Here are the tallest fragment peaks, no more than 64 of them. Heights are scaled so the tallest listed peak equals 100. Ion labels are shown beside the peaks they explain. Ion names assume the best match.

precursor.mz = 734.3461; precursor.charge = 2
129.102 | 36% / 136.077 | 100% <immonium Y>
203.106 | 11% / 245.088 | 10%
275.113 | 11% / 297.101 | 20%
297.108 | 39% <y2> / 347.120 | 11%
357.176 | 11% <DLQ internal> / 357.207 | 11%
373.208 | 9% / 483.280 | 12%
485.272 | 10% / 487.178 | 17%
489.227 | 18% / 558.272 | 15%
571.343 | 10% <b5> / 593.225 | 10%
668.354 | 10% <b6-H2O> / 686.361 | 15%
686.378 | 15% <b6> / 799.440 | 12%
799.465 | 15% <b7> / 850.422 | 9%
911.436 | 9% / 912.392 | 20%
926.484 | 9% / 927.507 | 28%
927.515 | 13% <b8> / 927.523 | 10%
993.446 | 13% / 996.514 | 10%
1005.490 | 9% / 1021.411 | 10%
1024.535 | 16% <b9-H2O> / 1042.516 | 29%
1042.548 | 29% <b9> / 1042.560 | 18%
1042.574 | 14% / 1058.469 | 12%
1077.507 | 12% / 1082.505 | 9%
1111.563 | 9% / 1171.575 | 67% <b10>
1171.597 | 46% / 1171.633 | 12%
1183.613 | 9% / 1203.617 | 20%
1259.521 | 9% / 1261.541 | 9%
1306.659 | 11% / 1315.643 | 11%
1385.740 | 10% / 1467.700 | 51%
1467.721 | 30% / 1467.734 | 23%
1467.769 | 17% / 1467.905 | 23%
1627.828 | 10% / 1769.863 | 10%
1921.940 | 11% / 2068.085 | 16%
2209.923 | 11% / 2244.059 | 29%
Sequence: IKSLEDLQDEYD - 98%
Calculated mass: 1466.6777 Da
Matched intensity: 28%
Backbone bonds with an ion: 6 of 11
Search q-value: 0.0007
Organism: Homo sapiens

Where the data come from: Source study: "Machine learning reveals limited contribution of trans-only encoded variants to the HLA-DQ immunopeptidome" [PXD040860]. Sample origin: Homo sapiens. Sample conditions: run type: fraction series; strain: IHW09084; material: HLA-homozygous B lymphoblastoid cells; medium: RPMI with 15% fetal bovine serum and sodium pyruvate; extract: HLA-DQ-bound peptides (SPVL3 antibody affinity eluate); fraction: RP-HPLC fraction 21. No protease was added before measurement. Acquisition instrument: TripleTOF 5600.